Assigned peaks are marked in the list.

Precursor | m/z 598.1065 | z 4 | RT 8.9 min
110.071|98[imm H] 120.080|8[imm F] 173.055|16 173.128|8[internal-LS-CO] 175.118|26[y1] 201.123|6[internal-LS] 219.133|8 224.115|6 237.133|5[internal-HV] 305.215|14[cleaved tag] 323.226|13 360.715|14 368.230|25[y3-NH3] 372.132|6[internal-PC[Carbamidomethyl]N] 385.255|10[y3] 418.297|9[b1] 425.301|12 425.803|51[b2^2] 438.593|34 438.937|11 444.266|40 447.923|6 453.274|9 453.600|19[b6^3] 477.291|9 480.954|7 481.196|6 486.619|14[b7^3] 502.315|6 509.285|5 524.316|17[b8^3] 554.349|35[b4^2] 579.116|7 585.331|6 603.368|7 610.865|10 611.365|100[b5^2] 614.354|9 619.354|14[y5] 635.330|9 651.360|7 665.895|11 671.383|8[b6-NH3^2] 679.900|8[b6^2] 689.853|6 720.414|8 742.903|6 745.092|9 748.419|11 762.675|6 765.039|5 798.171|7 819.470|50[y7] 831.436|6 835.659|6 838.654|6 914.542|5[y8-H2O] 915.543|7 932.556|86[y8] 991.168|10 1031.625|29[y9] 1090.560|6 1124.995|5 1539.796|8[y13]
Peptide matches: {"[TMTpro]-IK[TMTpro]PC[Carbamidomethyl]NHVLSLSFPIR": "near certain"}
Modifications: a TMTpro tag on the N-terminus, a TMTpro tag on K2 and carbamidomethylation on C4; Error: +0.3 ppm; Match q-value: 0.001; Cleavage: one end was not made by the enzyme; Order not shown by the fragments: P3-C4, S9-L10, S11-F12, P13-I14

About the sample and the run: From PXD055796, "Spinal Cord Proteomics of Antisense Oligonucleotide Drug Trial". The sample originates from Homo sapiens. Sample details: run type: fraction series; material: spinal cord tissue; extract: high-pH reversed-phase peptide fraction; fraction: 55. Digestion protease: trypsin. Acquisition: HCD on Orbitrap Astral.